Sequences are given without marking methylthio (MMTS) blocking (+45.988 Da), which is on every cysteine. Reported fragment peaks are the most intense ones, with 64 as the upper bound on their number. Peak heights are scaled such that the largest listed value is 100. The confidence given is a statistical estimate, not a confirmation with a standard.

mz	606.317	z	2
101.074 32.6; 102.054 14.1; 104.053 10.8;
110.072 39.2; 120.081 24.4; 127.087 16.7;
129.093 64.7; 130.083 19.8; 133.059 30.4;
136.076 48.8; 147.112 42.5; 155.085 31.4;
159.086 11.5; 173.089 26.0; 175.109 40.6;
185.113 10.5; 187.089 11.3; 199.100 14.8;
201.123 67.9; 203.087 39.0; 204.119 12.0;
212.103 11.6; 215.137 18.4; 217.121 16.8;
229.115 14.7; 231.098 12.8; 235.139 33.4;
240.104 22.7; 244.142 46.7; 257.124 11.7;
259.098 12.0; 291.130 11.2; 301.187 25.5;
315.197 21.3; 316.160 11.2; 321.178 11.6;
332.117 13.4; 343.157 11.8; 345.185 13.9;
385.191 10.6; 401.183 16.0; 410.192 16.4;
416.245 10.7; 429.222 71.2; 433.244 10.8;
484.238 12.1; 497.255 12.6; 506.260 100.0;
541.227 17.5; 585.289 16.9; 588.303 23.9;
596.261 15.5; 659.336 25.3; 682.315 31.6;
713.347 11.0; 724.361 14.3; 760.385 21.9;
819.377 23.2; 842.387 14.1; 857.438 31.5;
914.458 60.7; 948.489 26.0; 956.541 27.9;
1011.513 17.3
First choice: LSPGPTAATDGPK, very high, 99%
Mods: none
Monoisotopic mass: 1210.6194 Da
Explained intensity: 32%
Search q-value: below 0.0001
Measured neutral mass: 1210.619 Da
Stretches of unproven order: L1-S2, A8-D10, G11-P12
Matched peaks: 147.112 y(1), 301.187 y(3), 588.303 y(6), 659.336 y(7), 760.385 y(8), 857.438 y(9), 429.222 y(9)^2+, 914.458 y(10), 1011.513 y(11), 506.260 y(11)^2+, 201.123 b(2), 497.255 y(11)-18^2+
Likely interfering peptide: EELEQTYSSK/2 at m/z 607.28, with 321.178 y(3), 484.238 y(4), 585.289 y(5), 713.347 y(6), 842.387 y(7)

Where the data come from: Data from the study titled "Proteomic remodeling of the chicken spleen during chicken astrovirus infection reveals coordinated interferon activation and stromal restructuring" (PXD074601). The biological source of the sample is Gallus gallus. Conditions of this sample: strain: specific-pathogen-free White Leghorn; material: spleen; time: 4 days post-infection. Peptides were produced with trypsin as the protease. Spectra were acquired on Q Exactive.